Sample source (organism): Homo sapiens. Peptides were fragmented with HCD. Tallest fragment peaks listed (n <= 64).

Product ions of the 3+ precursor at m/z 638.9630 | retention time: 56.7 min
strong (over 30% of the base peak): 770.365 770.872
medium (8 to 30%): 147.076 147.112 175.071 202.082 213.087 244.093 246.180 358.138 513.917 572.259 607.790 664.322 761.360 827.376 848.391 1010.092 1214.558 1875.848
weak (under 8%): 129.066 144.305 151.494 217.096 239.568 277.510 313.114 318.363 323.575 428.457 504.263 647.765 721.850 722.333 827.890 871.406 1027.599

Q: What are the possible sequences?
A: {"SSSNPDLAGTHSAADEEVK": "near certain"}

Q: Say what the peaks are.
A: 129.066 [int AG] | 147.076 [a2] | 147.112 [y1] | 175.071 [b2] | 202.082 [int SN] | 213.087 [int PD] | 244.093 [b3-H2O] | 246.180 [y2] | 358.138 [b4-H2O] | 504.263 [y4] | 572.259 [y11^2+] | 607.790 [y12^2+] | 664.322 [y13^2+] | 721.850 [y14^2+] | 761.360 [y7] | 770.365 [y15^2+] | 770.872 [y15^2+ isotope] | 827.376 [y16^2+] | 848.391 [y8] | 1214.558 [y12]

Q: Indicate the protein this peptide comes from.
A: Dedicator of cytokinesis protein 8 (DOCK8, Q8NF50), residues 902 to 920.

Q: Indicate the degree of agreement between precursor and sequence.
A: Calculation gives m/z 638.9607, hence an error of +3.6 ppm.

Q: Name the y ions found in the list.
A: y1, y2, y4, y7, y8, y11, y12, y13, y14, y15 and y16.

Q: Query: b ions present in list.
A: b2.